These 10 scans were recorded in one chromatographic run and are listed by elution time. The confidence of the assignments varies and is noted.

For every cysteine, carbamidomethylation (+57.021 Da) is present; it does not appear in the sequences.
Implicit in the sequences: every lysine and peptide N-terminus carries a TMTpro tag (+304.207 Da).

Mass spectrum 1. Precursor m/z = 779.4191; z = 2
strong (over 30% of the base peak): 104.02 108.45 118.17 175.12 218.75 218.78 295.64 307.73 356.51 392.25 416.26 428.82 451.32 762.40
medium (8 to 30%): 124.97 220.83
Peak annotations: none made
Peptide call: no reliable match
Neutral mass: 1556.824 Da

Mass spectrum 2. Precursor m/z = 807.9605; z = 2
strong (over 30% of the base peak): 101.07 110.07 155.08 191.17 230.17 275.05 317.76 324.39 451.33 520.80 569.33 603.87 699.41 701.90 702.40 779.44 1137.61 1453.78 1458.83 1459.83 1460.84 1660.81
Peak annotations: none made
Peptide call: unassigned
Neutral mass: 1613.906 Da

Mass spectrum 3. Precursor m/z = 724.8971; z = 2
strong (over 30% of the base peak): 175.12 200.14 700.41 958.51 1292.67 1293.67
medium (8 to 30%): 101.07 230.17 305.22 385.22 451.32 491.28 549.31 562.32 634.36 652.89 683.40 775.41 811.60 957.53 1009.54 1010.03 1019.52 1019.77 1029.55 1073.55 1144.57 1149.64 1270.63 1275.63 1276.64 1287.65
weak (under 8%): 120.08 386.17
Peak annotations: none made
Peptide call: none found
Neutral mass: 1447.780 Da

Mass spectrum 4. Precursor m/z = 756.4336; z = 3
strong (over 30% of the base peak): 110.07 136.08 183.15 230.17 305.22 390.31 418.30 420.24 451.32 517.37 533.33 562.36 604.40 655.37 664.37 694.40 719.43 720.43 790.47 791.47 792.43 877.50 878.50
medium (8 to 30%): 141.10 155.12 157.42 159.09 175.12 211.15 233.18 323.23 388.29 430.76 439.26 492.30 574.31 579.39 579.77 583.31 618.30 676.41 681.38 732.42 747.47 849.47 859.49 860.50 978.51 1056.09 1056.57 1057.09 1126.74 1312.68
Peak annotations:
- 792.43: b4
- 420.24: b1
- 305.22: cleaved tag
- 533.33: b2
- 451.32: y1
- 664.37: b3
- 136.08: Imm-Y
- 562.36: y2-NH3
- 694.40: y3
- 579.39: y2
- 159.09: Imm-W
- 978.51: b5
- 676.41: y3-H2O
Peptide call: DLMQWYKDQK 98%
PTMs: only the fixed ones | Monoisotopic mass: 2266.2602 Da | Neutral mass: 2266.279 Da

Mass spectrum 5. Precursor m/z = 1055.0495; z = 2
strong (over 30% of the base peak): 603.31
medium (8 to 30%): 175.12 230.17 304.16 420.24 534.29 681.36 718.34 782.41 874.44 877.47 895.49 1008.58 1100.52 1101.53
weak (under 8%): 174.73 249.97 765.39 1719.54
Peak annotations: none made
Peptide call: unassigned
Neutral mass: 2108.084 Da

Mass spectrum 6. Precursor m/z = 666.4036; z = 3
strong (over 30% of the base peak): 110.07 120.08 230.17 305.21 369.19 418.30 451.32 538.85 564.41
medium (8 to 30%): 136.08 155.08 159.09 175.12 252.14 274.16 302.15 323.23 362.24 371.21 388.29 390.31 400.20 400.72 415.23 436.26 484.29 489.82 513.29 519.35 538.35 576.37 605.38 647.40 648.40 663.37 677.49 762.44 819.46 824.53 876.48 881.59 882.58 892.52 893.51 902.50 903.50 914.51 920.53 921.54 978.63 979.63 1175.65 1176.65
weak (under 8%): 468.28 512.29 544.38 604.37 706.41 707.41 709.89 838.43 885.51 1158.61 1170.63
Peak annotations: none made
Peptide call: none found
Neutral mass: 1996.189 Da

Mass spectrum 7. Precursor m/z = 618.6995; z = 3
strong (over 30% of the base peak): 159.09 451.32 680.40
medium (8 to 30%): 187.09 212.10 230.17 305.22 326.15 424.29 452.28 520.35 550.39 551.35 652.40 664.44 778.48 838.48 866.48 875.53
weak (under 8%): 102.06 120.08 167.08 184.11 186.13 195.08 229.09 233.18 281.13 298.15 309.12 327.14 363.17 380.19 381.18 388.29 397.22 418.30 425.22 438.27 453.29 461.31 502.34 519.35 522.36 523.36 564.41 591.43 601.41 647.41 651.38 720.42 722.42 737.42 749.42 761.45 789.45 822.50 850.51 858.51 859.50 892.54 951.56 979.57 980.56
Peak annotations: none made
Peptide call: not identified
Neutral mass: 1853.077 Da

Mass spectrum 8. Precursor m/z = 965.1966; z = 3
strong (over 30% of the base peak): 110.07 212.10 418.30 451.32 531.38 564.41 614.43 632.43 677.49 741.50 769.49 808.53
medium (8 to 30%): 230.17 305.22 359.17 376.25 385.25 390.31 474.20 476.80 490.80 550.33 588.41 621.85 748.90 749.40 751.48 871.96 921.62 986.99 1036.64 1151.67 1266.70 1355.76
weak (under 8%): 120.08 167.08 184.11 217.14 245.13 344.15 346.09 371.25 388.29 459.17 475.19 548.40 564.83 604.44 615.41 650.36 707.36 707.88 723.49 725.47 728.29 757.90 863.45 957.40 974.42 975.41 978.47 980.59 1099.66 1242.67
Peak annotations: none made
Peptide call: unassigned
Neutral mass: 2892.568 Da
Part of the spectrum fits: IITHPNFNGNTLDNDIMLIK, charge 3, m/z 964.54; its peaks: y1 451.32, b2 531.38, b3 632.43, y3 677.49, b4 769.49, y4 808.53, b6 980.59, y6 1036.64

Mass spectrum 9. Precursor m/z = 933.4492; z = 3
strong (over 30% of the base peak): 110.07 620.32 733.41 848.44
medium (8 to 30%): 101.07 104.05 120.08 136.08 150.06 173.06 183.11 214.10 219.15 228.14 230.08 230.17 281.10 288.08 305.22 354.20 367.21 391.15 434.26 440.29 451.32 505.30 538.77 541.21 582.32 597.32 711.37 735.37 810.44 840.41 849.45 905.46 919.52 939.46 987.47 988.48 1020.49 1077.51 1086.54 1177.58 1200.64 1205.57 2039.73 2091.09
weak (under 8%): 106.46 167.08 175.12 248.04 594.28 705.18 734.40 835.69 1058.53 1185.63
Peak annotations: none made
Peptide call: unidentified
Neutral mass: 2797.326 Da

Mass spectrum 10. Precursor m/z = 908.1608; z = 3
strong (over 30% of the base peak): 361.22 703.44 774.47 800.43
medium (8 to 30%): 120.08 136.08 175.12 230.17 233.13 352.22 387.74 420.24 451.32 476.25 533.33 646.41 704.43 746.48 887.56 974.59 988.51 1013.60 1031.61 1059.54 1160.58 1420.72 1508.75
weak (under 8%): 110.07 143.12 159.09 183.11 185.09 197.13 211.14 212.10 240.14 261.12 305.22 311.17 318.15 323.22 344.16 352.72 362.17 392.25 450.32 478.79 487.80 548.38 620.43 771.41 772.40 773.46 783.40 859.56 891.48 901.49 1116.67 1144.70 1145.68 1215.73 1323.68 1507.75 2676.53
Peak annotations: none made
Peptide call: unassigned
Neutral mass: 2721.461 Da

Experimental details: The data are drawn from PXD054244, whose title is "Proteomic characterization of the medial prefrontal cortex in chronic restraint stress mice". The sample under study is from Mus musculus. Sample details: material: medial prefrontal cortex. Protein cleavage by trypsin. Acquisition instrument: Orbitrap Fusion Lumos.